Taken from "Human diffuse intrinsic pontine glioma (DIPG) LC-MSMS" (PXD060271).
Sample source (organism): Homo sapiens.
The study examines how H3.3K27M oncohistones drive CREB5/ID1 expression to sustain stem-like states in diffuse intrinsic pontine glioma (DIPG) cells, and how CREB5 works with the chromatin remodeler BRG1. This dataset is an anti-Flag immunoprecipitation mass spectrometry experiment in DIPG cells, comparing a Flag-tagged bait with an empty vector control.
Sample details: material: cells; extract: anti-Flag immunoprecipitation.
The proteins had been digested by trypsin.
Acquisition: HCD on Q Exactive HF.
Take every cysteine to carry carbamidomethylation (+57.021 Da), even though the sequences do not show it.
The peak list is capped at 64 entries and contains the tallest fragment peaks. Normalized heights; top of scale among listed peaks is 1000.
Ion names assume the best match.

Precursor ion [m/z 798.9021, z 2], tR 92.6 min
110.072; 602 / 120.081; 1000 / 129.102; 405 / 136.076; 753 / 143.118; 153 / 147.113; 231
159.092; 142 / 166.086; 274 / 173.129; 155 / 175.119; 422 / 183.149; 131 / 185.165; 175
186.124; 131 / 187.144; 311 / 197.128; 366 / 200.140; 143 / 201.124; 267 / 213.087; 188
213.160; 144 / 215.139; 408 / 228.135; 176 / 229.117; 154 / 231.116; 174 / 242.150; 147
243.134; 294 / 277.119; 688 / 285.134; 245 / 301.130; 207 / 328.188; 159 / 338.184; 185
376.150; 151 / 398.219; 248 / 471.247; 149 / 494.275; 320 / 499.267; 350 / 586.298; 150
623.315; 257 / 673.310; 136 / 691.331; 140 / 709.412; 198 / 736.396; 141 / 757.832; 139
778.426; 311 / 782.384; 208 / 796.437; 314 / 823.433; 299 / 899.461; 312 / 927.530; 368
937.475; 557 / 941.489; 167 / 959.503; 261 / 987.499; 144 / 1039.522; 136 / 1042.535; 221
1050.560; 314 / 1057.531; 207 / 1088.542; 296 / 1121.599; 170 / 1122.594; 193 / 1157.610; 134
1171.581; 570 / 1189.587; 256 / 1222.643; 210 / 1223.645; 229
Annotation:
y1 166.09
b2 285.13
b3 398.22
b4 499.27
b7 796.44
b8 959.50
b9 1088.54
b10 1189.59
y2-18 277.12
b7-18 778.43
b8-18 941.49
b8-18^2 471.25
b10-18 1171.58
b10-18^2 586.30
PLSYET internal 691.33
immonium H 110.07
immonium F 120.08
immonium Y 136.08
Candidates, best first:
- FHLTPLSYETLEF | firm, 99%
Molecular formula: C77H109N15O22
Theoretical neutral mass: 1595.7872 Da
Matched intensity: 40%
Backbone bonds with an ion: 8 of 12
From protein: Splicing factor 3B subunit 3 (SF3B3, Q15393)
Protein positions: 729-741
Organism: Homo sapiens
Neutral mass: 1595.790 Da
Stretches of unproven order: F1-H2, P5-S7, L11-E12